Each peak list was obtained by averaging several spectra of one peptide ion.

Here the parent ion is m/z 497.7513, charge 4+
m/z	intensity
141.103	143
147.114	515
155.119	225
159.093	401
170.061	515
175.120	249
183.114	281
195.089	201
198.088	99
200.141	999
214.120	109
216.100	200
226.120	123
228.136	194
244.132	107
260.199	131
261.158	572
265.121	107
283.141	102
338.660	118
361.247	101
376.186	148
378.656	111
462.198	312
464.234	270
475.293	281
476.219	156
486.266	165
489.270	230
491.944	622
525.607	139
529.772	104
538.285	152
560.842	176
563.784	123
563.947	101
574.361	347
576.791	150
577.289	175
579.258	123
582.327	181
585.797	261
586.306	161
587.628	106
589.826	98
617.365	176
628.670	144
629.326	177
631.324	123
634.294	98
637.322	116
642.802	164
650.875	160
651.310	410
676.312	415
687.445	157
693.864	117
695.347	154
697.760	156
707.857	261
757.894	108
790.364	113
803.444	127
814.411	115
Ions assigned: 147.114 y1+ | 261.158 y2+ | 376.186 y3+ | 489.270 y4+ | 617.365 y5+ | 803.444 y6+ | 538.285 y9++ | 631.324 y11++ | 695.347 y13++ | 525.607 y15+++ | 563.947 y16+++ | 587.628 y17+++ | 228.136 b2+ | 244.132 y2-NH3+ | 529.772 y9-NH3++ | 200.141 a2+ | 159.093 W immonium
Peptide call: NLADGKGAADGTNWKIDNK
Match confidence: secure, 99%
Molecular formula: C84H134N26O30
Matched intensity: 32%
Protein match: D-galactose/methyl-galactoside binding periplasmic protein MglB (mglB, P0AEE5)
Location: 294-312
Taxon: Escherichia coli

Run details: The origin of the sample is Escherichia coli. Fragmentation type: HCD.